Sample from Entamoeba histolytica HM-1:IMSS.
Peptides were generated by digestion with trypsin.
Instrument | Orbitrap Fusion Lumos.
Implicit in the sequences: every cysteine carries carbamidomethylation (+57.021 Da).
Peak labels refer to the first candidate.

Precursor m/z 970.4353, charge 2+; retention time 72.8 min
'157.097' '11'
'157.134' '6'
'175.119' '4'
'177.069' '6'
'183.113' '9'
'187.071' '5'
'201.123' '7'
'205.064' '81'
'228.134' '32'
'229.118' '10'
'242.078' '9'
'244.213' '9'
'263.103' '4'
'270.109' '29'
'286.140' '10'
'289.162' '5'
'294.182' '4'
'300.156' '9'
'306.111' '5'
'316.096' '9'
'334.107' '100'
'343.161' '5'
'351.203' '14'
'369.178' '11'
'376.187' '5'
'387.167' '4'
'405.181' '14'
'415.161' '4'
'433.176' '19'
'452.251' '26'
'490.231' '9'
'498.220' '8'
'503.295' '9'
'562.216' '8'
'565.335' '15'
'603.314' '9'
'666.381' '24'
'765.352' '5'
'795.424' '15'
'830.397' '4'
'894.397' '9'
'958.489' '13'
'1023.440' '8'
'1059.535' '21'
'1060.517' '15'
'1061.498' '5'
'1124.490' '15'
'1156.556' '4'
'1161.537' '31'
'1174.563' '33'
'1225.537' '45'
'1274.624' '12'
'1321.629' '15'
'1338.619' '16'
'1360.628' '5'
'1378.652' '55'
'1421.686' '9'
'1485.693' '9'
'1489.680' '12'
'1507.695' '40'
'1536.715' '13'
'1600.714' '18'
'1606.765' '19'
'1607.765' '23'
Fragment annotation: 177.07: a2+ | 187.07: int. GE | 201.12: int. EV-CO | 205.06: b2+ | 229.12: int. EV | 263.10: int. FD | 270.11: b3-CH4SO+ | 286.14: int. GEV | 294.18: y2+ | 306.11: a3+ | 316.10: b3-H2O+ | 334.11: b3+ | 351.20: y3+ | 369.18: b4-CH4SO+ | 405.18: a4+ | 415.16: b4-H2O+ | 433.18: b4+ | 452.25: y4+ | 498.22: b5-CH4SO+ | 562.22: b5+ | 565.34: y5+ | 666.38: y6+ | 795.42: y7+ | 958.49: y8+ | 1059.54: y9+ | 1156.56: y10-H2O+ | 1174.56: y10+ | 1321.63: y11+ | 1378.65: y12+ | 1489.68: y13-H2O+ | 1507.70: y13+ | 1606.77: y14+ | 1607.77: y14+ 13C
Matches: {"M(+15.99)GEVEGFDTYETLTGFK": "confident, 99%"}
Mods: oxidation on M1; Calculated monoisotopic mass: 1938.8557 Da; Share of listed intensity explained: 65%; Backbone bonds with an ion: 14 of 16; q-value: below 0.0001; Taxon: Entamoeba histolytica; Neutral mass: 1938.856 Da
Probably mixed in: GVAIDFITTEEM(+15.99)DTINR (2+, m/z 970.97): 157.10: b2+ | 175.12: y1+ | 228.13: b3+ | 289.16: y2+ | 503.30: y4+ | 603.31: b6+ | 765.35: y6+ | 894.40: y7+ | 1023.44: y8+ | 1124.49: y9+ | 1225.54: y10+ | 1338.62: y11+ | 1485.69: y12+ | 1600.71: y13+